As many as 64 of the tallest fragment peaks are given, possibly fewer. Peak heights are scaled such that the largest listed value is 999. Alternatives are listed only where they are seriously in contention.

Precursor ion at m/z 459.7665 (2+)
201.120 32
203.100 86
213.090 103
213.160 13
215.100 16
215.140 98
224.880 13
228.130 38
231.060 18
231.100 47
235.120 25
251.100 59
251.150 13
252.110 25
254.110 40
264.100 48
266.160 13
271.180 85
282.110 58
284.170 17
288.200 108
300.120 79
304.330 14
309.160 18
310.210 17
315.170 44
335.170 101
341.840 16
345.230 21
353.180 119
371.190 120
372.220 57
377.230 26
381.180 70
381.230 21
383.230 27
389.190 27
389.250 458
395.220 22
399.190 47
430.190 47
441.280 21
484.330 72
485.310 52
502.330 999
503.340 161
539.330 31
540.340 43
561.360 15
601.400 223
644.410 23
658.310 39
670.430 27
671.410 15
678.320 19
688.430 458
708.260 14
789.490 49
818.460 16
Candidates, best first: {"ETSVLTLR": "99%"}
PTMs: none | Intensity explained: 67% | Backbone bonds with an ion: 6 of 7 | Measured neutral mass: 917.518 Da | Termini: one end was not made by the enzyme
Annotated peaks: y2 +LR = 288.200, y3 +T = 389.250, y4 +L = 502.330, y5 +V = 601.400, y6 +S = 688.430, y7 +T = 789.490, b2 +ET = 231.100, y2-NH3 = 271.180, y3-NH3 = 372.220, y4-H2O = 484.330, y4-NH3 = 485.310, y6-H2O = 670.430, y6-NH3 = 671.410, b2-H2O = 213.090, b3-H2O = 300.120, b4-H2O = 399.190, a2 = 203.100, int(VL) = 213.160, int(LT) = 215.140

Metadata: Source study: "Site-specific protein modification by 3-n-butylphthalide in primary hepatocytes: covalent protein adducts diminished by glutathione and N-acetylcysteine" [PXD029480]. In terms of species, the sample is from Rattus norvegicus. The proteins had been digested by trypsin. Measurements were performed with Q Exactive HF-X as the instrument.